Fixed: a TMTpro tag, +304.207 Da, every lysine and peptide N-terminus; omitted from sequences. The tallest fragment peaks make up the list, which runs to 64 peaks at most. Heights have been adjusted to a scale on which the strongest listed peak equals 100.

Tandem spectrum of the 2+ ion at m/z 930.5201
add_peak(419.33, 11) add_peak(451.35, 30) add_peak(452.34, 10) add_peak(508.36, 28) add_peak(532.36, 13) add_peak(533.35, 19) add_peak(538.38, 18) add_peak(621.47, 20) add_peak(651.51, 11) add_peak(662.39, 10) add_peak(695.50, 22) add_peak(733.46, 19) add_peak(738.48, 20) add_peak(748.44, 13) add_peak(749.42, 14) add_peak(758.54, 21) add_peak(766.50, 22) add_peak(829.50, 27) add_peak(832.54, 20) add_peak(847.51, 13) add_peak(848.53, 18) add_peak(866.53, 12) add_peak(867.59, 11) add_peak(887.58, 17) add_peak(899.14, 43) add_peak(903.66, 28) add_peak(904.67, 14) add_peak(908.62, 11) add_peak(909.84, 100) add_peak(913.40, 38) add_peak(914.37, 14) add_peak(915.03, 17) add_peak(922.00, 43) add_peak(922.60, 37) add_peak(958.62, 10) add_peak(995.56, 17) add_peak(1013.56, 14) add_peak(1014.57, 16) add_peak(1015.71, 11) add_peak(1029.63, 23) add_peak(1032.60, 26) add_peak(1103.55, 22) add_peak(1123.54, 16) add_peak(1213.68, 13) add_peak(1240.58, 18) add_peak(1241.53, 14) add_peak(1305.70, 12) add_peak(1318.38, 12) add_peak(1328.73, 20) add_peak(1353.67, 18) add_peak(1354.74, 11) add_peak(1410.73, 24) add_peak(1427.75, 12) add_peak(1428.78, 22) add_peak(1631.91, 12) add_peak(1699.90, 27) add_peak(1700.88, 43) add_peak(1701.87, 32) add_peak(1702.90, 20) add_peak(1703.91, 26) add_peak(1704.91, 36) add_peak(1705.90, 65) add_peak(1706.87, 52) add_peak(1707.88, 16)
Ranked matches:
#1 QGEEVFQSLSK, 0.99
Modifications: only the fixed ones
Calculated monoisotopic mass: 1859.0286 Da
Precursor mass error: -1.6 ppm
Explained intensity: 24%
Bonds covered: 9 of 10
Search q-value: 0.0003
Source protein: Stalled ribosome sensor GCN1 (GCN1, Q92616)
Location: 2624-2634
Organism: Homo sapiens
Order not shown by the fragments: G2-E3
Peaks accounted for: 451.35 (y1), 452.34 (y1 iso1), 538.38 (y2), 621.47 (y8^2), 651.51 (y3), 738.48 (y4), 748.44 (b4), 829.50 (b5-18), 847.51 (b5), 848.53 (y5-18), 866.53 (y5), 922.00 (parent-18^2), 995.56 (y6-18), 1013.56 (y6), 1305.70 (b9-17), 1353.67 (y9-17), 1354.74 (y9-17 iso1), 1410.73 (y10-17), 1427.75 (y10)

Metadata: In terms of species, the sample is from Homo sapiens. Experimental condition: strain: HEK293T; material: cultured cells; extract: AHA-labelled newly synthesized proteins, streptavidin enrichment. Proteins were cut into peptides with trypsin. Which instrument and fragmentation? Orbitrap Fusion Lumos and CID. MS2 resolution: low (0.5 m/z tolerance).